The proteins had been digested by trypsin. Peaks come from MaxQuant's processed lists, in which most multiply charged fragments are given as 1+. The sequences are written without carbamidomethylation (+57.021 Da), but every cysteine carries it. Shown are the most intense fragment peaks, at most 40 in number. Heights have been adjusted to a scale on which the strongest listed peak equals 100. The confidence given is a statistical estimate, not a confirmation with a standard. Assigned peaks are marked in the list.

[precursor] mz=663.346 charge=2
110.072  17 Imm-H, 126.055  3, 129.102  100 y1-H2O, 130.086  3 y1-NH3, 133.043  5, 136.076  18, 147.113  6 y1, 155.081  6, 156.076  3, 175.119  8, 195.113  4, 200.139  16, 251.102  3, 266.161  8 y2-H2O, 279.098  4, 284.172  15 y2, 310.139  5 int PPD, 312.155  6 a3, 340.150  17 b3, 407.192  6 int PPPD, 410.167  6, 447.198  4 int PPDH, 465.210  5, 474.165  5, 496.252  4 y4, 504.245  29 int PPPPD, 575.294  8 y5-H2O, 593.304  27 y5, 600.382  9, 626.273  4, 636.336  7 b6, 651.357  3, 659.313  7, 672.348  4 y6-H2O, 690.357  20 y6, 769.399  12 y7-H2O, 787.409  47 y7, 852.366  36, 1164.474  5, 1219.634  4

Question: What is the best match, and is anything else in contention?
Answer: [-17.0265]-QDLAKPPPPDHK, confident